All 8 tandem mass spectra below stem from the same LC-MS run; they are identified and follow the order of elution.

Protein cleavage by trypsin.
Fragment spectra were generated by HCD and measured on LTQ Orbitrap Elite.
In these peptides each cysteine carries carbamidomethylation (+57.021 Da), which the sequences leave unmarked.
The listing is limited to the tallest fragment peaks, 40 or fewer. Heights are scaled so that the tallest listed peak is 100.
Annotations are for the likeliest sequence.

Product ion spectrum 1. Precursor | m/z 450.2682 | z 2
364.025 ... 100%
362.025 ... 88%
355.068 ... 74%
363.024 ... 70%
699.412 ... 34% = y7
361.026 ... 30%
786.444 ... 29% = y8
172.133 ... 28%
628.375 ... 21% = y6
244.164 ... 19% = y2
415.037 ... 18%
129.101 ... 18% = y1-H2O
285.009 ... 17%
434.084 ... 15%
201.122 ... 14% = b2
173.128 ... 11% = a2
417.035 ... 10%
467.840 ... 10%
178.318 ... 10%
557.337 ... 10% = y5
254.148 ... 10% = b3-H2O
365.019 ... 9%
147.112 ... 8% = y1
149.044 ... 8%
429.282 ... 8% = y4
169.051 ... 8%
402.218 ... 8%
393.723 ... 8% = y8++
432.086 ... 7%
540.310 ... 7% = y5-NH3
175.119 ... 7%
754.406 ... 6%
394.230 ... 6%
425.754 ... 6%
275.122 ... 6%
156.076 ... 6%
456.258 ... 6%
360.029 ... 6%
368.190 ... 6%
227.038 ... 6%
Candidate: LSAAQGKPK - 99%

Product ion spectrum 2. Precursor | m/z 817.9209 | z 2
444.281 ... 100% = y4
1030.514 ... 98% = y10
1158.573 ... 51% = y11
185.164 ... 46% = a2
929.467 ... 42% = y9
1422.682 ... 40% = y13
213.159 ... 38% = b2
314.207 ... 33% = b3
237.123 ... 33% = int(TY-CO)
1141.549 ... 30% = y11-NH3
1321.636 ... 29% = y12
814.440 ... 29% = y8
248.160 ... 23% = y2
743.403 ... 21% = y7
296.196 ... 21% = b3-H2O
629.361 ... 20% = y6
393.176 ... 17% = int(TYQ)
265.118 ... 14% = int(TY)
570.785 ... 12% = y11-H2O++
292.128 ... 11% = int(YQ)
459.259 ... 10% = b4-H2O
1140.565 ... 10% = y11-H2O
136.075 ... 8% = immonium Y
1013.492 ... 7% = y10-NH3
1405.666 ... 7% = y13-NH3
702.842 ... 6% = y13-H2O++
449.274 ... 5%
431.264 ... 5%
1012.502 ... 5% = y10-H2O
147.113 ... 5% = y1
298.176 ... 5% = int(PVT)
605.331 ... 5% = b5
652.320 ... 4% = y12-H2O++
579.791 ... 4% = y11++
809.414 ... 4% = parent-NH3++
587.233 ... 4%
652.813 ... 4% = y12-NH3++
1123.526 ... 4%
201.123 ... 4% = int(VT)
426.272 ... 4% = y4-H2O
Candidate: LVTYQTDANGQPVTK - 99%

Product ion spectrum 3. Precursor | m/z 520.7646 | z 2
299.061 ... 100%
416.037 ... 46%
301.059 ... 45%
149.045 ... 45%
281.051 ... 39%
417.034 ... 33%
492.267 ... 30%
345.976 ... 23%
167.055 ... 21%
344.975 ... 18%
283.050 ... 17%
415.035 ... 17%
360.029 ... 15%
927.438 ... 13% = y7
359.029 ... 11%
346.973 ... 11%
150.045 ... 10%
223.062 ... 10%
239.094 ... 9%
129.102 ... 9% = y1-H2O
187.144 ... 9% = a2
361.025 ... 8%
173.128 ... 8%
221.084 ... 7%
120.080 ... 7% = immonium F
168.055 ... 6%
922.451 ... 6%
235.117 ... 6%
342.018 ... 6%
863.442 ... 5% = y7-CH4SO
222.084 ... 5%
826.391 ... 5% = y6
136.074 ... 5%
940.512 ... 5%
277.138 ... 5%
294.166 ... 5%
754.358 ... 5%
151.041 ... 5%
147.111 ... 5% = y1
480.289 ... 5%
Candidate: ITQM[Oxidation]WFAK - 90%

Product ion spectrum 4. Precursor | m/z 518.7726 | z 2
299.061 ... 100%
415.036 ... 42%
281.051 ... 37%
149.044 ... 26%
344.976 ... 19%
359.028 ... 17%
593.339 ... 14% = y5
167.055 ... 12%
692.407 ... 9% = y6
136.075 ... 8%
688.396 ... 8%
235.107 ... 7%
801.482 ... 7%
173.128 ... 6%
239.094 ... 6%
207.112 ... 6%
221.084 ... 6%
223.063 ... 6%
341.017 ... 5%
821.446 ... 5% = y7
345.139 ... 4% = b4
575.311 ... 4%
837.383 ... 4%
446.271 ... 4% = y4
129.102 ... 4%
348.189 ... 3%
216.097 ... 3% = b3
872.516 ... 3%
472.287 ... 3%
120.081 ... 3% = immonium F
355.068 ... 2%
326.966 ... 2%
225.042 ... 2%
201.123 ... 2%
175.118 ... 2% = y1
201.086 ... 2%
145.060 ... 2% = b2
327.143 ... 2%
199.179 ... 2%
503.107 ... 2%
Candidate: SGAEVFASLR - 90%

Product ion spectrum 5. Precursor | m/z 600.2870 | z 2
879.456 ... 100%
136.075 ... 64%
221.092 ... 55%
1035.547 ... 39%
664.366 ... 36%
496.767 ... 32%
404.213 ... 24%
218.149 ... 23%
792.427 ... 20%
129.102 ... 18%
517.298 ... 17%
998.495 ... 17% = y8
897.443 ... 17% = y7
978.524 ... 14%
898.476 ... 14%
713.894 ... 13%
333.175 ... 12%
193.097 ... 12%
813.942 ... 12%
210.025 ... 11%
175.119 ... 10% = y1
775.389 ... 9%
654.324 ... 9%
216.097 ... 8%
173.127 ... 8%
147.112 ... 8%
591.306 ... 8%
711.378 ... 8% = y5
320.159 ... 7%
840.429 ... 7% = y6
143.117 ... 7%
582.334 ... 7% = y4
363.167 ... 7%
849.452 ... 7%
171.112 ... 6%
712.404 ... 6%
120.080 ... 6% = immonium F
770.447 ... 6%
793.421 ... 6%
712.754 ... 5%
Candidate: NSTGEELFFR - 90%

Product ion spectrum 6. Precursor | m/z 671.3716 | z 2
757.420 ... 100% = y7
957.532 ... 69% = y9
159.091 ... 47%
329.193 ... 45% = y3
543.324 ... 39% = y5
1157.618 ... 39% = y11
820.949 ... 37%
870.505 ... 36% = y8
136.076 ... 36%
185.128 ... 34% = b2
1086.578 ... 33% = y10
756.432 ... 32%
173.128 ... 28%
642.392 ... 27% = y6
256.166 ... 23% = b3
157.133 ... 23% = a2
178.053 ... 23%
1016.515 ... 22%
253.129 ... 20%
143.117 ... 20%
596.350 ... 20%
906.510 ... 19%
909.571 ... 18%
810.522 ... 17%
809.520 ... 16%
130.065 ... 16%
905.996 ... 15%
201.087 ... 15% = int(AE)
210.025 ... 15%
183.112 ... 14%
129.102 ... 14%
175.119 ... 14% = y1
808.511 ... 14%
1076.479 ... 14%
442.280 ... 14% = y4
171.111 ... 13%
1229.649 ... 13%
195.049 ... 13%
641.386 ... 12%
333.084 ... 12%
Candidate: LAAESIDVTLPGR - 99%

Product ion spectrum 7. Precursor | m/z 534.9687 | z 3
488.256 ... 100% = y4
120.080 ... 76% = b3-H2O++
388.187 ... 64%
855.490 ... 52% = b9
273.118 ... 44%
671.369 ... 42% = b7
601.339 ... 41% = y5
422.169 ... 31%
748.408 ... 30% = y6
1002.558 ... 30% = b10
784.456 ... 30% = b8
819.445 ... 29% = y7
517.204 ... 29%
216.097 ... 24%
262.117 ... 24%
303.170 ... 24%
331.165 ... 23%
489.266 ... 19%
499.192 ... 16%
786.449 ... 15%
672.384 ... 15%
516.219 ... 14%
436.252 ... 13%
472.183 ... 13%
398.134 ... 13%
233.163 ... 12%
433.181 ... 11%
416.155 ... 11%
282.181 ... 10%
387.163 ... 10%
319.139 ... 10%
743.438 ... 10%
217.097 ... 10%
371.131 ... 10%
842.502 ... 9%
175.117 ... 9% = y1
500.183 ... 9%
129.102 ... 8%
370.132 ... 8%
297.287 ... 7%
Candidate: KGAVDSLLAFLGQQR - 90%

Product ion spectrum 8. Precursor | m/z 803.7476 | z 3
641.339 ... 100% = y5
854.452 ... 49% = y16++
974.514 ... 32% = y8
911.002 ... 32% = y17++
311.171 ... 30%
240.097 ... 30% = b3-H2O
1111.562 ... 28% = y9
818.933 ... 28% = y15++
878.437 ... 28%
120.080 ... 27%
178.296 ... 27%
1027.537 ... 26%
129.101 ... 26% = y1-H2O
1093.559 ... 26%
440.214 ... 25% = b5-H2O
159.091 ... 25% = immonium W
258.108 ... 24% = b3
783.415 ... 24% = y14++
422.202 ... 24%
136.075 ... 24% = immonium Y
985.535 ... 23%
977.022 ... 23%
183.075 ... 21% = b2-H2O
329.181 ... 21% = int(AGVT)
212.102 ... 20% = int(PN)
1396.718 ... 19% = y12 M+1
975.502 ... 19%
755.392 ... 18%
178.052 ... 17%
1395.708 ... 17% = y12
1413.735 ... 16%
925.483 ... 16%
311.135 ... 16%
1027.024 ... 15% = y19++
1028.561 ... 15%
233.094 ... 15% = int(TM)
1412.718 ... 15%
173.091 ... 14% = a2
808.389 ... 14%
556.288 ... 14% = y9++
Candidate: EAGVTMLAAGIGNIHGLYPPNWK - 90%